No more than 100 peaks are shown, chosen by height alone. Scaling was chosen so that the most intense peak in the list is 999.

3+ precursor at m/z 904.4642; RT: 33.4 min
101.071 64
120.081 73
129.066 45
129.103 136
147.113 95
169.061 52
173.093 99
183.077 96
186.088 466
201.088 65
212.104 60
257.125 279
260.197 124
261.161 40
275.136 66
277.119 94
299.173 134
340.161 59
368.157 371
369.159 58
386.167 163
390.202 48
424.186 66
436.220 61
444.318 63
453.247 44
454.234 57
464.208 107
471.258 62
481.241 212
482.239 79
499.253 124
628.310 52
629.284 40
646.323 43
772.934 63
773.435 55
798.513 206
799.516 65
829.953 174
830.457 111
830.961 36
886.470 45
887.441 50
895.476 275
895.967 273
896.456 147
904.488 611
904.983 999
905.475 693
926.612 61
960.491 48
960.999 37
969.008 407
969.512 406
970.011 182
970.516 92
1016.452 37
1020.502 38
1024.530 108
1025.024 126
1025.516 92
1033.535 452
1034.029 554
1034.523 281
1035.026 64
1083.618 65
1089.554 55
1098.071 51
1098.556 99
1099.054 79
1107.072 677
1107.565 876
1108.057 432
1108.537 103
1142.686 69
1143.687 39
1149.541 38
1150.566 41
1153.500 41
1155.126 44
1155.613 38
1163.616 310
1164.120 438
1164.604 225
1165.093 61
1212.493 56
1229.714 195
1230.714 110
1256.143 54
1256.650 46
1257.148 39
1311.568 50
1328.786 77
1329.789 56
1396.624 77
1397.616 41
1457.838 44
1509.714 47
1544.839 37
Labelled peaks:
y1	147.113
y2	260.197
y4	444.318
y7	798.513
y8	926.612
y10	1142.686
y11	1229.714
y12	1328.786
y13	1457.838
y14	1544.839
y14^2+	772.934
y15^2+	829.953
y16^2+	895.476
y17^2+	969.008
y18^2+	1033.535
y19^2+	1107.072
y20^2+	1163.616
y22^2+	1256.143
b2	201.088
b4	386.167
b5	499.253
b6	646.323
y1-H2O	129.103
y16-H2O^2+	886.470
y17-NH3^2+	960.491
y18-H2O^2+	1024.530
y19-H2O^2+	1098.071
y19-NH3^2+	1098.556
b2-H2O	183.077
b4-H2O	368.157
b5-H2O	481.241
b6-H2O	628.310
b6-NH3	629.284
a2	173.093
a5	471.258
int(AG)	129.066
int(GQ)	186.088
int(AGQ)	257.125
int(LF)	261.161
int(FE)	277.119
int(GQL)	299.173
int(LFE)	390.202
int(FEF)	424.186
imm. Q	101.071
imm. F	120.081
b4-H2O 13C	369.159
y14^2+ 13C	773.435
y7 13C	799.516
y15^2+ 13C	830.457
y15^2+ 13C2	830.961
y17-NH3^2+ 13C	960.999
y17^2+ 13C	969.512
y17^2+ 13C2	970.011
y17^2+ 13C3	970.516
y18-H2O^2+ 13C	1025.024
y18^2+ 13C	1034.029
y18^2+ 13C2	1034.523
y18^2+ 13C3	1035.026
y19-NH3^2+ 13C	1099.054
y19^2+ 13C	1107.565
y19^2+ 13C2	1108.057
y10 13C	1143.687
y20^2+ 13C	1164.120
y11 13C	1230.714
y22^2+ 13C	1256.650
y22^2+ 13C2	1257.148
y12 13C	1329.789
Best candidate: EAGQLFEFMNSEVSSEKPKEAIIK
Match confidence: 0.99
PTMs: none; Chemical formula: C120H191N29O40S; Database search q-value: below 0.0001; Precursor neutral mass: 2710.371 Da

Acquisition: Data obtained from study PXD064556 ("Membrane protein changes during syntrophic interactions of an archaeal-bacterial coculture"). Organisms in this study: Nitratidesulfovibrio vulgaris str. Hildenborough and Methanococcus maripaludis S2. Sample conditions: treatment: monoculture; material: whole cells; medium: CCMA medium, anaerobic, 37 °C; time: stationary phase. Cleavage enzyme: trypsin. Tandem mass spectra were obtained on Orbitrap Exploris 480 by means of HCD fragmentation.